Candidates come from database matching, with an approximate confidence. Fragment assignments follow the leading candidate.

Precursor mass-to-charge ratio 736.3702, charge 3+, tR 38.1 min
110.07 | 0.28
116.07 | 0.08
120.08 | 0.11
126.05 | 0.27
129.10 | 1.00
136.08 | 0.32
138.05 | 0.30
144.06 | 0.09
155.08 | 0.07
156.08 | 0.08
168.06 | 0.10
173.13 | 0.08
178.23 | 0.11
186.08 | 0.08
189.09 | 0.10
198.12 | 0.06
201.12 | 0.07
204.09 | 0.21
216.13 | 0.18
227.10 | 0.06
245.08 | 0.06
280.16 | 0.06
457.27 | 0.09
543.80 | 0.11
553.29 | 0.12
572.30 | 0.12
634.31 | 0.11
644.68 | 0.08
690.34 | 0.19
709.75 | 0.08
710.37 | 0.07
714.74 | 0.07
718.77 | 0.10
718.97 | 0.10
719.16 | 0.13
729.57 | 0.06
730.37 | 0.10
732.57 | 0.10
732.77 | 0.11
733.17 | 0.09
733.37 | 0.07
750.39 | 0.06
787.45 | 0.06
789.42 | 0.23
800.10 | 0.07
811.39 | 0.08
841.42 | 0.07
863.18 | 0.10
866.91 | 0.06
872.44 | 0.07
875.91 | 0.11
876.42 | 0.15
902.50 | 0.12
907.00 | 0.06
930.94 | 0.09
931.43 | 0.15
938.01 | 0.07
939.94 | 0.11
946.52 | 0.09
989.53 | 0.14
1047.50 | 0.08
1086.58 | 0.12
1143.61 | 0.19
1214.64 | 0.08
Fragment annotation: 553.29: y4+; 690.34: y5+ +H; 789.42: y6+ +V; 902.50: y7+ +I; 989.53: y8+ +S; 1086.58: y9+ +P; 543.80: y9++; 1143.61: y10+ +G; 572.30: y10++; 1214.64: y11+ +A; 811.39: y14++ +YDE; 875.91: y15++ +E; 939.94: y16++ +Q; 1047.50: y18++ +SK; 201.12: b2+ +IS; 457.27: b4+ +KQ; 866.91: y15-H2O++; 930.94: y16-H2O++; 931.43: y16-NH3++; 173.13: a2+; 730.37: p-H2O+++; 110.07: imm. H; 120.08: imm. F; 136.08: imm. Y; 876.42: y15++ 13C
Putative peptide: ISKQEYDEAGPSIVHRKCF (firm, 99%)
Modified residues: none
Theoretical neutral mass: 2206.0841 Da
Explained intensity: 41%
Order not fixed by the main ion series: Y6-E8, R16-F19

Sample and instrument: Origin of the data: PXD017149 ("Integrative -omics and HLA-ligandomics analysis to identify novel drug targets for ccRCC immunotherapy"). The sample was taken from Homo sapiens. Data were acquired on peptides that had not been treated with a protease. MS instrument: LTQ Orbitrap | fragmentation: HCD.